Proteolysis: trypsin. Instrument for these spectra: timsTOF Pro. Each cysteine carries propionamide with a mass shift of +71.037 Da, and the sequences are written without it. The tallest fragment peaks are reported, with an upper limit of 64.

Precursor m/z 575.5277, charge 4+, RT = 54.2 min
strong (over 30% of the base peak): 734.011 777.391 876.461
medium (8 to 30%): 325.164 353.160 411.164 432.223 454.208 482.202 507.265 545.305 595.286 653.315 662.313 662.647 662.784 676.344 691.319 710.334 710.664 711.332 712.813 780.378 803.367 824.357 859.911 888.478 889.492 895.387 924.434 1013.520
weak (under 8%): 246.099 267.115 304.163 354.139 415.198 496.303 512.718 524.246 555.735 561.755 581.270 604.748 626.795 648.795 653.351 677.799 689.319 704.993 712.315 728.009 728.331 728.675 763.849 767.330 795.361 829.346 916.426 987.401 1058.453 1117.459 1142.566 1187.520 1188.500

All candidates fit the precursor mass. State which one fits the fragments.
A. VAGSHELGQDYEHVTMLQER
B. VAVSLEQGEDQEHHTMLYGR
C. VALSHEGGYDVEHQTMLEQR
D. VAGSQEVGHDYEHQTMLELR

A: VAGSHELGQDYEHVTMLQER.

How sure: very strong
Fragment ions:
777.391 → y6
876.461 → y7
734.011 → y19+++
676.344 → y5
1013.520 → y8
710.664 → y18+++ iso1
803.367 → y13++
545.305 → y4
507.265 → y8++
662.647 → y16+++ iso1
432.223 → y3
653.315 → y10++
710.334 → y18+++
411.164 → internal-GSHE
859.911 → y14++
924.434 → y15++
712.813 → b13++ iso1
353.160 → internal-AGSH
662.313 → y16+++
691.319 → y17+++
712.315 → b13++
304.163 → y2
354.139 → internal-SHE
1142.566 → y9
415.198 → y3-NH3
581.270 → b6